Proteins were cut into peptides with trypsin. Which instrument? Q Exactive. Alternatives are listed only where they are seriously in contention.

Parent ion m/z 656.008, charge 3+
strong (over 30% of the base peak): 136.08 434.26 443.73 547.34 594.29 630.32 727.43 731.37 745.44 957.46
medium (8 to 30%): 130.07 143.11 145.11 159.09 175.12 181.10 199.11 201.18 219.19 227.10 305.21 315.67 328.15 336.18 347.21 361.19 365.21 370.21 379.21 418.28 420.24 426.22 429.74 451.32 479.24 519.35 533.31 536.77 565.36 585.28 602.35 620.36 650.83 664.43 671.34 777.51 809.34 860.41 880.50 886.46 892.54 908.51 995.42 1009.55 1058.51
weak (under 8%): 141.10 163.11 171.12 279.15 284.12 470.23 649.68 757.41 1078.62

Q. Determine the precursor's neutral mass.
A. The expression (m/z − 1.00728) × 3 evaluates to 1965.002 Da.

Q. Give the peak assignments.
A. 175.12 [y1], 347.21 [y3], 630.32 [y6], 315.67 [y6++], 731.37 [y7], 860.41 [y8], 957.46 [y9], 479.24 [y9++], 1058.51 [y10], 434.26 [b1], 547.34 [b2], 745.44 [b4], 908.51 [b5], 1009.55 [b6], 470.23 [y9-H2O++], 727.43 [b4-H2O], 519.35 [a2], 181.10 [internal-PT-H2O], 199.11 [internal-PT], 227.10 [internal-PE], 284.12 [internal-PAD], 328.15 [internal-TPE], 136.08 [Imm-Y], 305.21 [cleaved tag]

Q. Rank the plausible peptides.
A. [iTRAQ8plex]-ELPTYTPETPADATR (0.99)
Probably co-isolated: [iTRAQ8plex]-EVSHEWDLVNK[iTRAQ8plex]/3 at m/z 655.36, with 451.32 [y1], 565.36 [y2], 620.36 [b3], 664.43 [y3], 777.51 [y4], 886.46 [b5], 892.54 [y5], 1078.62 [y6]